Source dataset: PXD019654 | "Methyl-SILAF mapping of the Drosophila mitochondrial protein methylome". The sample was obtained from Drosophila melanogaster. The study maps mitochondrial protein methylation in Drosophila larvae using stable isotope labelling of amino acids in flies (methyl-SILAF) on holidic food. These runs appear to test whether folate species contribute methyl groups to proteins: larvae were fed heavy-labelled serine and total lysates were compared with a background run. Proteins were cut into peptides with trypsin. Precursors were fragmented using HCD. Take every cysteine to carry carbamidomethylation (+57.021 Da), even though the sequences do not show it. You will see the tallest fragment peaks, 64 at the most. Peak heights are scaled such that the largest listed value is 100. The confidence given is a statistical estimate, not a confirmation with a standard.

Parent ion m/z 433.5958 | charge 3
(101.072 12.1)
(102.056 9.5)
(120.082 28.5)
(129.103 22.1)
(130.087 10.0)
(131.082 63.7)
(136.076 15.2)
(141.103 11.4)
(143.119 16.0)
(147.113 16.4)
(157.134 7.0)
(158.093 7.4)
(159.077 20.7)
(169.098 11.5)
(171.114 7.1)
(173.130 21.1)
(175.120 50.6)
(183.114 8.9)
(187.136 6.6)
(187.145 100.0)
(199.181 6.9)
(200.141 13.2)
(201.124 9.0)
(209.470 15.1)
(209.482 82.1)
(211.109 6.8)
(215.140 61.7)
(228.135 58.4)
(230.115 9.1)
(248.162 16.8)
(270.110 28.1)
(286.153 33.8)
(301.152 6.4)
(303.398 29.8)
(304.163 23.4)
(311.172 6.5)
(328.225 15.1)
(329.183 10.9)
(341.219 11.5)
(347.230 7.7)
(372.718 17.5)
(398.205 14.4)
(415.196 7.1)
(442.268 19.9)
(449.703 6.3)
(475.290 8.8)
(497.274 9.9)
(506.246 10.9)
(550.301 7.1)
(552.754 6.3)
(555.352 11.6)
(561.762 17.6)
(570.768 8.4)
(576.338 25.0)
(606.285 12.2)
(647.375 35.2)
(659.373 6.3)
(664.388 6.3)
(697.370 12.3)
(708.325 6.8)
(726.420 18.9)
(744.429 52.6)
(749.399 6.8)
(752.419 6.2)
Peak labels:
147.11: y1 +K
248.16: y2 +T
347.23: y3 +V
475.29: y4 +Q
576.34: y5 +T
647.38: y6 +A
744.43: y7 +P
372.72: y7++
215.14: b2 +TL
328.23: b3 +L
442.27: b4 +N
555.35: b5 +I
129.10: y1-H2O
130.09: y1-NH3
726.42: y7-H2O
187.15: a2
301.15: internal-ATQ
311.17: internal-TQV-H2O
329.18: internal-TQV
341.22: internal-LLN
398.21: internal-PATQ
497.27: internal-PATQV
101.07: immonium Q
Peptide matches: {"TLLNIPATQVTK": 0.99}
Molecular formula: C58H103N15O18
Error: +3.9 ppm
Explained intensity: 41%
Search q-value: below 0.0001
Organism: Drosophila melanogaster
Measured neutral mass: 1297.766 Da
Order taken from the database: T1-L2